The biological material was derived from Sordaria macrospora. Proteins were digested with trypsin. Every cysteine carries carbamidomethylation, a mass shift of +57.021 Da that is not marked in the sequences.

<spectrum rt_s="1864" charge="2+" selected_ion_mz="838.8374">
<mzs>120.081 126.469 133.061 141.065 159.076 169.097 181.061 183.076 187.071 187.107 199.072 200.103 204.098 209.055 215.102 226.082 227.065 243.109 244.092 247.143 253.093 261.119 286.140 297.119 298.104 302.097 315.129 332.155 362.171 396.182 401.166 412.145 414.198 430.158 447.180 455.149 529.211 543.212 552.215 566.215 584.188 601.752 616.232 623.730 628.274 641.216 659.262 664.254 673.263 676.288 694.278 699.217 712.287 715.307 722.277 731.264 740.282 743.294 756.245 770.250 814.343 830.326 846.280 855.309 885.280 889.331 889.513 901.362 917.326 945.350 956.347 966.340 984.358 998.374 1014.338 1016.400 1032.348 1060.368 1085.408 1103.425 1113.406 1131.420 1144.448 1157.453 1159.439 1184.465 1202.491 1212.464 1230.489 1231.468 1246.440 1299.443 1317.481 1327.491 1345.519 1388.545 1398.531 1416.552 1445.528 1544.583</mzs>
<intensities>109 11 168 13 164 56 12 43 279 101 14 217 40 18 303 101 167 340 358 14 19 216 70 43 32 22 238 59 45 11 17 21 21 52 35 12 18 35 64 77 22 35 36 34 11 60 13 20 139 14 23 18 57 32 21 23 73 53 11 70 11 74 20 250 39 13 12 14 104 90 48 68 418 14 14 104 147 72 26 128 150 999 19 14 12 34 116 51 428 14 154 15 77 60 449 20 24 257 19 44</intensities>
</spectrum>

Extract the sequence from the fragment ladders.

In neutral form, the 2+ precursor at m/z 838.8374 has a mass of 1675.660 Da.

In the y series, reading runs from the C-terminus and begins at water plus a proton (19.018):
y1 133.061: +114.043 = N
y2 261.119: +128.058 = Q
y3 332.155: +71.036 = A
y4 447.180: +115.025 = D
What is left from the last y ion to MH+: 1229.49 = unidentified residues

b ladder, read from the N-terminal end, beginning with a proton (1.007):
b2 215.102: +214.095 = a gap consistent with D + V
b3 286.140: +71.038 = A
b4 401.166: +115.026 = D
b? 740.282: +339.116 = unidentified residues
b? 855.309: +115.027 = D
b? 984.358: +129.049 = E
b? 1131.420: +147.062 = F
b? 1230.489: +99.069 = V
b? 1345.519: +115.030 = D
b? 1416.552: +71.033 = A
End of the b ladder to MH+ - H2O: 242.10 = a gap consistent with N + Q

Combined: [214.095]AD[339.116]DEFVDAQN. These steps give only the mass of each gap.

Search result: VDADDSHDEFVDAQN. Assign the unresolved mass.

214.095: VD, 214.095 by calculation
339.116: DSH, 339.118 by calculation
Calculated mass 1675.660 Da; observed 1675.660 Da.

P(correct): 99%
Peak annotations:
b10	1131.420
b12	1345.519
b11	1230.489
b9	984.358
y2-NH3	244.092
y2-H2O	243.109
b2	215.102
int. DA	187.071
b13	1416.552
b8	855.309
y3-NH3	315.129
int. AQ	200.103
y2	261.119
y1	133.061
int. DA-CO	159.076
b10-H2O	1113.406
b12++	673.263
a10	1103.425
a11	1202.491
immonium F	120.081
a2	187.107
b10++	566.215
prec-NH3++	830.326
b7	740.282
b3	286.140
b9-H2O	966.340
b12-H2O	1327.491
y3	332.155
a7	712.287
y4-NH3	430.158
int. FVD	362.171
y4	447.180
b13-H2O	1398.531
int. DAD	302.097
b7-H2O	722.277
int. VDAQ	414.198
b12-H2O++	664.254
y10-NH3	1144.448
y13-NH3	1445.528
int. HD	253.093
y9-NH3++	529.211
b4	401.166
y6-NH3	676.288
int. FV	247.143
int. DDSH	455.149